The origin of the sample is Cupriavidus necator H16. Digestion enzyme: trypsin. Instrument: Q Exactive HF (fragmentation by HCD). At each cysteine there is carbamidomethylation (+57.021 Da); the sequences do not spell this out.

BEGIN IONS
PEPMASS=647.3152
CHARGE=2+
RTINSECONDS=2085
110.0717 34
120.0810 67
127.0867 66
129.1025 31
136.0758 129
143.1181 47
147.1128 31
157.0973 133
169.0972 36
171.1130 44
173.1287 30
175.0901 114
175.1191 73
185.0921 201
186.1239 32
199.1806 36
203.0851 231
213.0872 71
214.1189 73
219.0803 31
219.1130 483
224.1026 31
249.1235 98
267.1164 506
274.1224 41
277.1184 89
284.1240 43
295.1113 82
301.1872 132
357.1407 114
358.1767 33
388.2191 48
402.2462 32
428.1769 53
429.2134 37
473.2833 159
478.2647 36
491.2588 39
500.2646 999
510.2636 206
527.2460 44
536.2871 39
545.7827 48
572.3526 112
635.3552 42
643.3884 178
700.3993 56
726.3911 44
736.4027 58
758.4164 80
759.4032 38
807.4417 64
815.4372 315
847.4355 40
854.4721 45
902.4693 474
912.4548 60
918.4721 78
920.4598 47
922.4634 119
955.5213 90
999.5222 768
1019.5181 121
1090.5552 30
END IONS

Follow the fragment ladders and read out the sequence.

The precursor sits at m/z 647.3152 with charge 2+, so the neutral mass is 1292.616 Da.

y-ion ladder, read starting at the C-terminus, from H2O plus a proton (19.018):
y1 175.1191: +156.1013 = R
y3 402.2462: +227.1271 = perhaps A + R, or L/I + N, or Q + V (order unknown)
y4 473.2833: +71.0371 = A
y5 572.3526: +99.0693 = V
y6 643.3884: +71.0358 = A
y7 758.4164: +115.0280 = D
y8 815.4372: +57.0208 = G
y9 902.4693: +87.0321 = S
y10 999.5222: +97.0529 = P
Intact peptide (MH+) less the final y ion: 294.10 = perhaps F + M(+15.99), or M + Y (order unknown)

What the steps support is <gap 294.10>PSGDAVA<gap 227.1271>R; they leave the rest open.

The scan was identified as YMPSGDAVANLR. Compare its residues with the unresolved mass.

Gap 294.10 -> YM (294.104)
Gap 227.1271 -> NL (227.127)
Peptide mass: 1292.618 Da (calculated).

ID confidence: 99%
Matched peaks: 136.0758 -> imm. Y; 143.1181 -> AV-CO internal; 157.0973 -> PS-CO internal; 171.1130 -> AV internal; 175.1191 -> y1; 185.0921 -> PS internal; 267.1164 -> a2; 295.1113 -> b2; 357.1407 -> PSGD internal; 402.2462 -> y3; 428.1769 -> PSGDA internal; 473.2833 -> y4; 491.2588 -> y10-H2O++; 500.2646 -> y10++; 527.2460 -> PSGDAV internal; 572.3526 -> y5; 643.3884 -> y6; 758.4164 -> y7; 815.4372 -> y8; 902.4693 -> y9; 999.5222 -> y10
Likely also present: EFVAM[+15.9949]LQASPGK [z=2] - 147.1128 -> y1; 277.1184 -> b2; 301.1872 -> y3; 388.2191 -> y4; 700.3993 -> y7; 847.4355 -> y8; 918.4721 -> y9